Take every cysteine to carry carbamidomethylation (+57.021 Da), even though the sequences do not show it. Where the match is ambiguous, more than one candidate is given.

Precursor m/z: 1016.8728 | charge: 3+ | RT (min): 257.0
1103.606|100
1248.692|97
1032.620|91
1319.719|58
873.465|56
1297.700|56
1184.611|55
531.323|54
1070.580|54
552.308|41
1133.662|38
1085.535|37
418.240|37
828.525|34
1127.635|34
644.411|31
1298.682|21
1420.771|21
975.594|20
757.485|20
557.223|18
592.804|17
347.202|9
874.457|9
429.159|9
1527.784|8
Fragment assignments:
mz,ion
347.202,y3
418.240,y4
531.323,y5
644.411,y6
757.485,y7
828.525,y8
975.594,y9
1032.620,y10
1133.662,y11
1248.692,y12
1319.719,y13
1420.771,y14
873.465,b8
1085.535,b10
1184.611,b11
592.804,b11++
1297.700,b12
1527.784,b14
ID: RGVMLTNTPDVLTETTADTGFALILATAR
Confidence in the match: confident
Modifications: none | Mass error: +0.1 ppm | Explained intensity: 72% | Cleavages seen: 17 of 28 | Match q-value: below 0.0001

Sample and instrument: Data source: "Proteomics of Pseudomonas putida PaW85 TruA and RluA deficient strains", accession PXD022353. The sample originates from Pseudomonas putida KT2440. Sample conditions: strain: PaW85 (KT2440 isogenic); material: whole cells; genotype: truA deletion; medium: M9 glucose + casamino acids; time: mid-log phase. The protease here was trypsin. Measured on LTQ Orbitrap XL.